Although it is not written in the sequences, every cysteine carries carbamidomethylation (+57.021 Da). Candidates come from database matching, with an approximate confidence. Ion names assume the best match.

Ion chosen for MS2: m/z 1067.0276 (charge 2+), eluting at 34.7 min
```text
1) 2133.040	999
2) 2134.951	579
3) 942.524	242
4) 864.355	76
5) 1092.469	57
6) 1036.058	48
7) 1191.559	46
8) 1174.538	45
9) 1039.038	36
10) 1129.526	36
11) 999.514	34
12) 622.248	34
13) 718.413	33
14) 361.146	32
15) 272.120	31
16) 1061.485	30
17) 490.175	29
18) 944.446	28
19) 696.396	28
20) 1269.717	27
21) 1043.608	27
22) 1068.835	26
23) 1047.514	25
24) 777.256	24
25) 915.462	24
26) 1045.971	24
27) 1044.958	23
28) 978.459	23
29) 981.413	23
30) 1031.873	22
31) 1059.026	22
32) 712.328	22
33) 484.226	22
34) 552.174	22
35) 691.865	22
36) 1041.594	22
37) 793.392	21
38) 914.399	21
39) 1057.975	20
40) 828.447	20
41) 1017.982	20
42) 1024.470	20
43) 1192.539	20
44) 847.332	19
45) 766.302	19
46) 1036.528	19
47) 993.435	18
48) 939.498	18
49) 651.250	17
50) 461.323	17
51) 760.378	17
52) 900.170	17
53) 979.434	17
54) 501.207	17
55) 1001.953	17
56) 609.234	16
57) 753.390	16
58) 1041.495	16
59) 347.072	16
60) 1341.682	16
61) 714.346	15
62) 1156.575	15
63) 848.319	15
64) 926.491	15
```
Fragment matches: 942.52 is y8, 1041.59 is y9, 1269.72 is y11, 864.36 is b7, 1092.47 is b9, 828.45 is y7-17, 490.18 is b4-18, 847.33 is b7-17
Best candidate: VNM(ox)M(ox)EQVLDVPQQEVITK, weak, 60%
Neutral mass: 2132.041 Da

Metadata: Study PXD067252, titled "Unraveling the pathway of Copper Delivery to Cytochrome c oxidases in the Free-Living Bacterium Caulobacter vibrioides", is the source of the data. The biological source of the sample is Caulobacter vibrioides NA1000. Recorded for this sample: strain: NA1000; material: whole cells. Protease: trypsin. Spectrometer: timsTOF Pro.